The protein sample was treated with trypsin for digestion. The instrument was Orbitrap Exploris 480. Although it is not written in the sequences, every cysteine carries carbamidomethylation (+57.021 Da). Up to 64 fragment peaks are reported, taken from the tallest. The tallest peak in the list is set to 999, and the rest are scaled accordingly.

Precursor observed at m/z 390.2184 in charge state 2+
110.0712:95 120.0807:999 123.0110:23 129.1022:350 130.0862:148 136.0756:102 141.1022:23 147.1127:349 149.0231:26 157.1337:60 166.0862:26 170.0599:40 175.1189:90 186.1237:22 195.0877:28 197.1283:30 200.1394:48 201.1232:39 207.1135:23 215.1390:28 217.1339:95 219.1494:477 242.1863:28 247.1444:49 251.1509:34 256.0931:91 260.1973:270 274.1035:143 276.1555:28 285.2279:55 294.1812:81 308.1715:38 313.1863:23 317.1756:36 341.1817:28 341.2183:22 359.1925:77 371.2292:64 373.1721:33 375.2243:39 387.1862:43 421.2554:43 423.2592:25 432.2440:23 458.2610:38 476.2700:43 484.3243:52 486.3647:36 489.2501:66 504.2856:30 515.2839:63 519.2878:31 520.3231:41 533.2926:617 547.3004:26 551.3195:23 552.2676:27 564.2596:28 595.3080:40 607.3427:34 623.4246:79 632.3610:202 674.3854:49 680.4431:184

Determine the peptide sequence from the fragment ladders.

With a charge of 2+, the precursor at m/z 390.2184 amounts to 778.422 Da as a neutral molecule.

y ladder, starting at 19.018 for water plus a proton, read from the C-terminus:
y1 147.1127: +128.0949 = K
y2 260.1973: +113.0846 = L/I
y3 375.2243: +115.0270 = D
y4 476.2700: +101.0457 = T
y5 533.2926: +57.0226 = G
y6 632.3610: +99.0684 = V
Remainder from the last y ion to MH+: 147.07 = F

The matched peptide reads FVGTDIK and has a calculated mass of 778.423 Da. These steps cannot tell L from I.

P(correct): 99%
Ions assigned: 147.1127 is y1 | 260.1973 is y2 | 375.2243 is y3 | 476.2700 is y4 | 533.2926 is y5 | 632.3610 is y6 | 247.1444 is b2 | 129.1022 is y1-H2O | 130.0862 is y1-NH3 | 242.1863 is y2-H2O | 458.2610 is y4-H2O | 515.2839 is y5-H2O | 308.1715 is y6-NH3^2 | 219.1494 is a2 | 256.0931 is int GTD-H2O | 274.1035 is int GTD | 373.1721 is int VGTD | 387.1862 is int GTDI | 120.0807 is immonium F